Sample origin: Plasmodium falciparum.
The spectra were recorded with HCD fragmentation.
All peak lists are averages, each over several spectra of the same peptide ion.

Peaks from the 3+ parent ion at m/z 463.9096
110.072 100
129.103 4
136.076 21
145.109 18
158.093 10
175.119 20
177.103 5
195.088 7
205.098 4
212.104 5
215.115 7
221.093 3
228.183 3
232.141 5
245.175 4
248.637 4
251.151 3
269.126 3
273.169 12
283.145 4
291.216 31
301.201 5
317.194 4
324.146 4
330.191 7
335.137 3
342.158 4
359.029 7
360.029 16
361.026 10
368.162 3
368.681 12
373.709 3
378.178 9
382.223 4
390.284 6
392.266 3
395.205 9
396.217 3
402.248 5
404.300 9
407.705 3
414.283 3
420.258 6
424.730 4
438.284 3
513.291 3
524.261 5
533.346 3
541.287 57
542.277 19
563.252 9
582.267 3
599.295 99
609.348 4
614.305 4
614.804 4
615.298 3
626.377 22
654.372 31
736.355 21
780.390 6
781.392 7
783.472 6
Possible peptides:
- (itraq4)-QGPNLHGFYGR, probability 99%
Modifications: an iTRAQ 4-plex tag on the N-terminus | Calculated monoisotopic mass: 1388.7071 Da | Share of listed intensity explained: 74% | Order not shown by the fragments: P3-N4
Assignments: 175.119 (y1); 232.141 (y2); 395.205 (y3); 542.277 (y4); 599.295 (y5); 736.355 (y6); 368.681 (y6++); 273.169 (b1); 330.191 (b2); 541.287 (b4); 654.372 (b5); 396.217 (b6++); 424.730 (b7++); 158.093 (y1-NH3); 215.115 (y2-NH3); 378.178 (y3-NH3); 582.267 (y5-NH3); 524.261 (b4-NH3); 245.175 (a1); 513.291 (a4); 626.377 (a5); 177.103 (internal-GF-CO); 195.088 (internal-HG); 205.098 (internal-GF); 212.104 (internal-PN); 221.093 (internal-YG); 251.151 (internal-LH); 269.126 (internal-GPN); 342.158 (internal-HGF); 368.162 (internal-GFY); 110.072 (imm(H)); 136.076 (imm(Y)); 145.109 (cleaved tag)